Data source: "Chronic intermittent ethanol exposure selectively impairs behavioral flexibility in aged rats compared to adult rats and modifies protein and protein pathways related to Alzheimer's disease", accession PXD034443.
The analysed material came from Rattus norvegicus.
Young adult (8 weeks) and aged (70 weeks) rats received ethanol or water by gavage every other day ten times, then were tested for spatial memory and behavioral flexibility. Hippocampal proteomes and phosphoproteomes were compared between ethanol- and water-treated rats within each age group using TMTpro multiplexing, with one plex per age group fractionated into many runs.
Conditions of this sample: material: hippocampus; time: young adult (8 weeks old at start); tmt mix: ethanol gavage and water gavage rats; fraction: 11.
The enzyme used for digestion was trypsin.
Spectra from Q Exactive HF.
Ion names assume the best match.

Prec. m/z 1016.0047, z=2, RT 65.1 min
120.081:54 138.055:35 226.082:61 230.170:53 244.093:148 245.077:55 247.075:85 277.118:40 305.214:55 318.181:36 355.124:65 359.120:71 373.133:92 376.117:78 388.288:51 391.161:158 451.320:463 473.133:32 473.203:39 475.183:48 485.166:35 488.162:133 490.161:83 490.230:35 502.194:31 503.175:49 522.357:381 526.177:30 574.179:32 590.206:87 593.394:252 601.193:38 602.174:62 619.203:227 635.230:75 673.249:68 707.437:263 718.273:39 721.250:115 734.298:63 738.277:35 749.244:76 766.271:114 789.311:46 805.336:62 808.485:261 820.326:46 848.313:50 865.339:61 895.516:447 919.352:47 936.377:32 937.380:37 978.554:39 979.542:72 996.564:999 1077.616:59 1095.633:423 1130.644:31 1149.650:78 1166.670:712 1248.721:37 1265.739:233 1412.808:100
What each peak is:
| m/z | ion |
|---|---|
| 451.320 | y1 +K[TMTpro] |
| 522.357 | y2 +A |
| 593.394 | y3 +A |
| 707.437 | y4 +N |
| 808.485 | y5 +T |
| 895.516 | y6 +S |
| 996.564 | y7 +T |
| 1095.633 | y8 +V |
| 1166.670 | y9 +A |
| 1265.739 | y10 +V |
| 1412.808 | y11 +F |
| 247.075 | b2 +MD |
| 376.117 | b3 +E |
| 490.161 | b4 +N |
| 619.203 | b5 +E |
| 766.271 | b6 +F |
| 865.339 | b7 +V |
| 936.377 | b8 +A |
| 978.554 | y7-H2O |
| 979.542 | y7-NH3 |
| 1077.616 | y8-H2O |
| 1149.650 | y9-NH3 |
| 1248.721 | y10-NH3 |
| 473.133 | b4-NH3 |
| 601.193 | b5-H2O |
| 602.174 | b5-NH3 |
| 749.244 | b6-NH3 |
| 848.313 | b7-NH3 |
| 919.352 | b8-NH3 |
| 738.277 | a6 |
| 226.082 | internal EN-H2O |
| 244.093 | internal EN |
| 245.077 | internal DE |
| 277.118 | internal EF |
| 318.181 | internal FVA |
| 355.124 | internal ENE-H2O |
| 359.120 | internal DEN |
| 373.133 | internal ENE |
| 391.161 | internal NEF |
| 488.162 | internal DENE |
| 490.230 | internal NEFV |
| 120.081 | Imm-F |
| 305.214 | intact tag |
| 937.380 | b8 isotope |
Proposed sequence: MDENEFVAVTSTNAAK[TMTpro]
Estimated confidence: 99%
Calculated monoisotopic mass: 2029.9951 Da
Precursor mass error: -0.1 ppm
Share of listed intensity explained: 87%
Cleavages seen: 14 of 15
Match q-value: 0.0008
Protein: Dihydropyrimidinase-related protein 4 (Dpysl4, Q62951)
Residues: 367-382
Organism: Rattus norvegicus
Observed mass: 2029.995 Da